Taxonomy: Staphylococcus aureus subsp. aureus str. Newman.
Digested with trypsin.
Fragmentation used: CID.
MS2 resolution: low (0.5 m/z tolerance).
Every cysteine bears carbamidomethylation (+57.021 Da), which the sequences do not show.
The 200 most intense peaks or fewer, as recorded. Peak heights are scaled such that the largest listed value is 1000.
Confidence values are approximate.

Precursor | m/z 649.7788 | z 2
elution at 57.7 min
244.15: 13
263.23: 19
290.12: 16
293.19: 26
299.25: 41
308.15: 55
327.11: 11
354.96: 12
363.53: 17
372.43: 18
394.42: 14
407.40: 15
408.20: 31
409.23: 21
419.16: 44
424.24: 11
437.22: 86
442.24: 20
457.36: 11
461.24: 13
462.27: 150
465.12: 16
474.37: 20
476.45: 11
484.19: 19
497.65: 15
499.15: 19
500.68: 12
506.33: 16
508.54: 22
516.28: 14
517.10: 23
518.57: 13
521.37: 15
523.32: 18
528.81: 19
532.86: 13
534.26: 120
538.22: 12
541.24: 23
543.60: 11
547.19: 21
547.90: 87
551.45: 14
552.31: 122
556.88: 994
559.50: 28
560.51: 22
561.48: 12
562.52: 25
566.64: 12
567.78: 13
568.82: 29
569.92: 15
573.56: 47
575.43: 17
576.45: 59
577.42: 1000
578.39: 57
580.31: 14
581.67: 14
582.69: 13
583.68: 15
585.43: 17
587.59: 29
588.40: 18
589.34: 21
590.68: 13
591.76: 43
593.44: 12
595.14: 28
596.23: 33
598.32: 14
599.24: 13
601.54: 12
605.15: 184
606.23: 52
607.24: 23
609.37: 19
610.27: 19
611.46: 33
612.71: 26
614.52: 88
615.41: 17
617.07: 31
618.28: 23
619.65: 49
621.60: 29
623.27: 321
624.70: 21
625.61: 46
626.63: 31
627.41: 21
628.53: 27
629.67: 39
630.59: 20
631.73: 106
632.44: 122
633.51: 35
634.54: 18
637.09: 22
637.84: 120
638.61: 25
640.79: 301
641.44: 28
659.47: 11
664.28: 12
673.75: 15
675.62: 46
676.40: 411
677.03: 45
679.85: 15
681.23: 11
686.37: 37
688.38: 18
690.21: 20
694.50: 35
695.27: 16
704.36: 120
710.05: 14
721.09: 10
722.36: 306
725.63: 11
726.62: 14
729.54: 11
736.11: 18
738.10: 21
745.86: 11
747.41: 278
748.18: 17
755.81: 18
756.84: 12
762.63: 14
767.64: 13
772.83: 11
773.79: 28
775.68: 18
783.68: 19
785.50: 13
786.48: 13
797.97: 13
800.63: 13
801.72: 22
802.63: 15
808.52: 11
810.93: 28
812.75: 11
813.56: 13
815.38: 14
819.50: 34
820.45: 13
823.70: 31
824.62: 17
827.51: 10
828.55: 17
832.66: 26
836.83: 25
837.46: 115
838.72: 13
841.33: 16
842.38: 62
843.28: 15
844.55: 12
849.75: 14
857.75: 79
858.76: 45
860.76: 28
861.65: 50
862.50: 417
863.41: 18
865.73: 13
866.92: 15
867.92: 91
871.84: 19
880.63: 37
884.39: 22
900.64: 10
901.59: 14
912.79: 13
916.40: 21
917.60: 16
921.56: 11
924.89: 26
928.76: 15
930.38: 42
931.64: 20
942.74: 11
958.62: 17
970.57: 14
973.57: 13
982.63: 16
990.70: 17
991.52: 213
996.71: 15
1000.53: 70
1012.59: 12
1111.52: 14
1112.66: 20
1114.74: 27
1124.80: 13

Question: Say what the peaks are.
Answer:
299.25: y_2
462.27: y_3
577.42: y_4
676.40: y_5
747.41: y_6
862.50: y_7
991.52: y_8
308.15: b_3
437.22: b_4
552.31: b_5
623.27: b_6
722.36: b_7
837.46: b_8
1000.53: b_9
419.16: b_4-H2O
534.26: b_5-H2O
605.15: b_6-H2O
704.36: b_7-H2O
640.79: precursor-H2O++
578.39: y_4 iso1
606.23: b_6-H2O iso1
863.41: y_7 iso1

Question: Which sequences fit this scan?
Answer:
#1 SGYEDAVDYNR[Label:13C(6)15N(4)] 99%

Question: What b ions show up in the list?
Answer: b3, b4, b5, b6, b7, b8 and b9.